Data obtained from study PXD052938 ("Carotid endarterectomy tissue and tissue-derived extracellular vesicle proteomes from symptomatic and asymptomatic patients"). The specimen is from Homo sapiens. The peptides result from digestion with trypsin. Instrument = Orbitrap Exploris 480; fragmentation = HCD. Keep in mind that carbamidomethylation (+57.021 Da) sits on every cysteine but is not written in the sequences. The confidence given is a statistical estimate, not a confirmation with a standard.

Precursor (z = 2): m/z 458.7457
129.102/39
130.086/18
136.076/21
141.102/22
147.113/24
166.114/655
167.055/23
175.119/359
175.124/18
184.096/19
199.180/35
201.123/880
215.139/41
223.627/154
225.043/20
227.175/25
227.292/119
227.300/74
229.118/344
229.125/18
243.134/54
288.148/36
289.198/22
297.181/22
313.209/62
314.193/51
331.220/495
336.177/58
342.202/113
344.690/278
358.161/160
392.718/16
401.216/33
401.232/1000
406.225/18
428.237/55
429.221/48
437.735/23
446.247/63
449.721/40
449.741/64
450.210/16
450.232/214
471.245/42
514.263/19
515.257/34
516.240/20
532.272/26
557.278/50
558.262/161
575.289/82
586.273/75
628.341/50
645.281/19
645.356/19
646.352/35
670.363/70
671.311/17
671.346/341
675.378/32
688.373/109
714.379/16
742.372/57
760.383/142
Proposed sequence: DLIEDRR
ID confidence: favoured, 75%
Fragment annotation: 175.119: y1; 331.220: y2; 446.247: y3; 575.289: y4; 288.148: y4++; 688.373: y5; 344.690: y5++; 401.232: y6++; 229.118: b2; 342.202: b3; 471.245: b4; 586.273: b5; 742.372: b6; 313.209: y2-H2O; 314.193: y2-NH3; 428.237: y3-H2O; 429.221: y3-NH3; 557.278: y4-H2O; 558.262: y4-NH3; 670.363: y5-H2O; 671.346: y5-NH3; 336.177: y5-NH3++; 392.718: y6-NH3++; 201.123: a2; 714.379: a6; 449.741: precursor-H2O++; 450.232: precursor-NH3++; 199.180: int LI-CO; 215.139: int IE-CO; 227.175: int LI; 243.134: int IE; 358.161: int IED; 514.263: int IEDR